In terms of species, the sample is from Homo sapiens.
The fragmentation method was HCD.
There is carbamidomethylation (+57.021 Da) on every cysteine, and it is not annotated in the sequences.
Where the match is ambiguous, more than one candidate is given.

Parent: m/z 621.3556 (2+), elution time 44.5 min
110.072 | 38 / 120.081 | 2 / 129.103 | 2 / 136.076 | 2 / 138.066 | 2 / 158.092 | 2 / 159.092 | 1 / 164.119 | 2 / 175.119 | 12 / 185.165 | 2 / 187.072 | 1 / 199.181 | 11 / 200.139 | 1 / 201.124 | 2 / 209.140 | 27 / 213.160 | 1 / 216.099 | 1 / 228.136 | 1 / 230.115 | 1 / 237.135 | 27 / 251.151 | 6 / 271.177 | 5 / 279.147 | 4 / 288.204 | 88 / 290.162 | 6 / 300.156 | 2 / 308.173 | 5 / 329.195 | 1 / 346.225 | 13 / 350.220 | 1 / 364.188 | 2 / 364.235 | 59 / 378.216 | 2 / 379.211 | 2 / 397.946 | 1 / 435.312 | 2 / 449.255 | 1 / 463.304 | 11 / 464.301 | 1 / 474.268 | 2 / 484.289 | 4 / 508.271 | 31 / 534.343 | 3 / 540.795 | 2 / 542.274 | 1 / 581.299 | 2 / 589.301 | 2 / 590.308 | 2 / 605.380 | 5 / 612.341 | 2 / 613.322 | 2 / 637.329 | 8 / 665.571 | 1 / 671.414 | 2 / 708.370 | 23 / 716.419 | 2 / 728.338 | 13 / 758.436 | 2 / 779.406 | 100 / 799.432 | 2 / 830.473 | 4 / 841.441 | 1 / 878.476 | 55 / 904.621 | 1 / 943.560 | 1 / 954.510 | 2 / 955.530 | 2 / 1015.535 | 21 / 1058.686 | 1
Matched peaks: 175.119 -> y1 | 288.204 -> y2 | 474.268 -> y4 | 637.329 -> y5 | 708.370 -> y6 | 779.406 -> y7 | 878.476 -> y8 | 1015.535 -> y9 | 508.271 -> y9^2+ | 364.235 -> b3 | 463.304 -> b4 | 534.343 -> b5 | 605.380 -> b6 | 954.510 -> b9 | 158.092 -> y1-NH3 | 271.177 -> y2-NH3 | 346.225 -> b3-H2O | 199.181 -> a2 | 435.312 -> a4 | 187.072 -> int(AD) | 209.140 -> int(HV-CO) | 237.135 -> int(HV) | 251.151 -> int(IH) | 300.156 -> int(ADL) | 308.173 -> int(HVA) | 350.220 -> int(IHV) | 379.211 -> int(HVAA) | 110.072 -> immonium H | 136.076 -> immonium Y
Suggested sequence: LIHVAAYADLR (99%)
Modifications: none | Chemical formula: C57H92N16O15 | Calculated monoisotopic mass: 1240.6928 Da | Matched intensity: 86% | Cleavages seen: 8 of 10 | Protein match: von Willebrand factor A domain-containing protein 2 (VWA2, Q5GFL6) | Location: 685-695 | Protein's organism: Homo sapiens | Precursor neutral mass: 1240.697 Da | Residues whose order the peaks leave open: A8-D9